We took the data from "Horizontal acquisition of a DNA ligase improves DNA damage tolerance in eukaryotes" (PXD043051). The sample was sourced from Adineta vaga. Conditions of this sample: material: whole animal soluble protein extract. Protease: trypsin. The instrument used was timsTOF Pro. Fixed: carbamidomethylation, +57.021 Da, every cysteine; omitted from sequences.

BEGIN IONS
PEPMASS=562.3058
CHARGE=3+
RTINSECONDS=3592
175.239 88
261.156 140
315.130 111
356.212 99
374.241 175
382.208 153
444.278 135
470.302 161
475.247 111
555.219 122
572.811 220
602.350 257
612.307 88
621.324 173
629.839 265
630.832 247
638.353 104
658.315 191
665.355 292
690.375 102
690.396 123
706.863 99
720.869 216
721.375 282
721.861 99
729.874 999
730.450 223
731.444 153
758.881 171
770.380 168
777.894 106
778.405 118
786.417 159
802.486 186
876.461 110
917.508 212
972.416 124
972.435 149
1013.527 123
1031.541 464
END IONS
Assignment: LLEANIDDAKDLLNK
P(correct): 0.99
Other candidates: none in contention
Cleavages seen: 10 of 14 | Observed mass: 1683.896 Da | Residues whose order the peaks leave open: D7-A9, D11-L12, N14-K15
Peak labels: 261.156 -> y(2); 374.241 -> y(3); 602.350 -> y(5); 730.450 -> y(6); 1031.541 -> y(9); 572.811 -> y(10)^2; 629.839 -> y(11)^2; 665.355 -> y(12)^2; 729.874 -> y(13)^2; 786.417 -> y(14)^2; 356.212 -> b(3); 470.302 -> y(4)-NH3; 1013.527 -> y(9)-H2O; 621.324 -> y(11)-NH3^2; 720.869 -> y(13)-H2O^2; 721.375 -> y(13)-NH3^2; 777.894 -> y(14)-NH3^2; 315.130 -> internal EAN